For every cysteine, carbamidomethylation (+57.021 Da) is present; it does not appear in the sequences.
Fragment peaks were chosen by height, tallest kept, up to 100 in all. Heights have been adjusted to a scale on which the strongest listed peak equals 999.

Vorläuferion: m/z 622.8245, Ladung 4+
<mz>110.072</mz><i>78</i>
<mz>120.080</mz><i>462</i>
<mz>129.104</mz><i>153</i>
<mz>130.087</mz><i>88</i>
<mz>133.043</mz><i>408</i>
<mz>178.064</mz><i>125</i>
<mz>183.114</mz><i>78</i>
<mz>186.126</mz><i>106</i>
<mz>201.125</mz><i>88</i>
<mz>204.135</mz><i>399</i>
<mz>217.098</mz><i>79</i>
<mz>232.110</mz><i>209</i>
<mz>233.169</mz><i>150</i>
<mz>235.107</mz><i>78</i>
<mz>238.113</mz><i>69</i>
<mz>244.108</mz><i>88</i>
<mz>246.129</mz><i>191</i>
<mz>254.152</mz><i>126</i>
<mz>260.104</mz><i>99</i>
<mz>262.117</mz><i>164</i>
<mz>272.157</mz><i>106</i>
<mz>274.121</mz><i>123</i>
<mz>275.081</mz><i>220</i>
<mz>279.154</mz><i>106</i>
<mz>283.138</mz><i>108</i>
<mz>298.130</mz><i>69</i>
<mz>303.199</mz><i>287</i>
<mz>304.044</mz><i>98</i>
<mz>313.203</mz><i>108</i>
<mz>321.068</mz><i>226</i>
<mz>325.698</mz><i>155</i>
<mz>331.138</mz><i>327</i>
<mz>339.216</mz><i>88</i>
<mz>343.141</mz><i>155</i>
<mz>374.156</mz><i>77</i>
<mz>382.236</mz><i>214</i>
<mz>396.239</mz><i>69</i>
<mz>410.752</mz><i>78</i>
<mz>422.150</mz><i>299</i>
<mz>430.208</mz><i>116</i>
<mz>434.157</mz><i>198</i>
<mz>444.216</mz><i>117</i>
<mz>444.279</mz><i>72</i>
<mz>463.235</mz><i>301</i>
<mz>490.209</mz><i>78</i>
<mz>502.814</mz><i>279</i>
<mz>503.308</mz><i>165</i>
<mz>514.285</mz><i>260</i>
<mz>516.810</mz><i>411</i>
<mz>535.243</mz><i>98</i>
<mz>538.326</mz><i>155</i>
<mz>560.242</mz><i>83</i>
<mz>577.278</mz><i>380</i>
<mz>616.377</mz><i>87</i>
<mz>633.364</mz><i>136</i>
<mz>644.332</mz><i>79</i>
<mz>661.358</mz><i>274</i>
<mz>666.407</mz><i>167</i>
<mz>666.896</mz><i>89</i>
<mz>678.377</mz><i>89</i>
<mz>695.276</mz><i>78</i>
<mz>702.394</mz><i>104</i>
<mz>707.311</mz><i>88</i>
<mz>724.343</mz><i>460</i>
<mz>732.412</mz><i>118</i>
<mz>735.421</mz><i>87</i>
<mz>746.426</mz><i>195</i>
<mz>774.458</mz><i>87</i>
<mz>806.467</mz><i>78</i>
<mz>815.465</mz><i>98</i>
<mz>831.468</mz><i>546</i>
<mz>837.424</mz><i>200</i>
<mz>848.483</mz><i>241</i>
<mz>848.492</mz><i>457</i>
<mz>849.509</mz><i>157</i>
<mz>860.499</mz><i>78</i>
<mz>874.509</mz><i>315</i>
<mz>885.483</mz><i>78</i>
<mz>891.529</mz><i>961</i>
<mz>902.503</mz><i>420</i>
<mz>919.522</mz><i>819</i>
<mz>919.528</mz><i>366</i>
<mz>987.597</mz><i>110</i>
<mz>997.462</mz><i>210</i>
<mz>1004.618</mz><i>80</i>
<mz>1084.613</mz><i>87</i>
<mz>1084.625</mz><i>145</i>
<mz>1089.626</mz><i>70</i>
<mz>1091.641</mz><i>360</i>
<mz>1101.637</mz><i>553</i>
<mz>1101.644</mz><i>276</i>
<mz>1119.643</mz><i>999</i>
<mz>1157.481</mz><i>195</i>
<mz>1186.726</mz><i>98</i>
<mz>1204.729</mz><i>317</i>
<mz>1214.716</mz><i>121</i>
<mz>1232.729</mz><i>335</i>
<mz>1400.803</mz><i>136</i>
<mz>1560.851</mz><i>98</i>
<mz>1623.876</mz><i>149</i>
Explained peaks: 204.135 [y2], 463.235 [y4], 577.278 [y5], 724.343 [y6], 837.424 [y7], 997.462 [y8], 396.239 [b6(2+)], 848.492 [b7], 919.528 [b8], 516.810 [b9(2+)], 1119.643 [b10], 1232.729 [b11], 666.407 [b12(2+)], 129.104 [y1-18], 130.087 [y1-17], 186.126 [y2-18], 514.285 [b4-17], 661.358 [b5-17], 831.468 [b7-17], 902.503 [b8-17], 1101.637 [b10-18], 1214.716 [b11-18], 891.529 [a8], 1204.729 [a11], 183.114 [IS-18 internal], 201.125 [IS internal], 232.110 [VC-28 internal], 246.129 [CL-28 internal], 260.104 [VC internal], 262.117 [FN internal], 274.121 [CL internal], 275.081 [NC internal], 321.068 [CC internal], 422.150 [FNC internal], 434.157 [CCL internal], 120.080 [Imm-F], 133.043 [Imm-C(cam)]
Candidate: RRAFFLGAISIVCCLFNCVGK
Confidence in the match: 99%
Next best: none in contention
Molecular formula: C111H178N32O27S3; Precursor mass error: -0.5 ppm; Share of listed intensity explained: 56%; Bonds covered: 13 of 20; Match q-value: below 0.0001; Protein: Uncharacterized protein (LOC108178086, A0A5F9C635); Location: 118-138; Measured neutral mass: 2487.269 Da; Residues whose order the peaks leave open: R1-L6, C18-V19, G20-K21

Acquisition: Sample organism: Oryctolagus cuniculus cuniculus. Recorded for this sample: strain: paternal line R; material: spermatozoa. Proteins were digested with trypsin. Data acquired on TripleTOF 5600.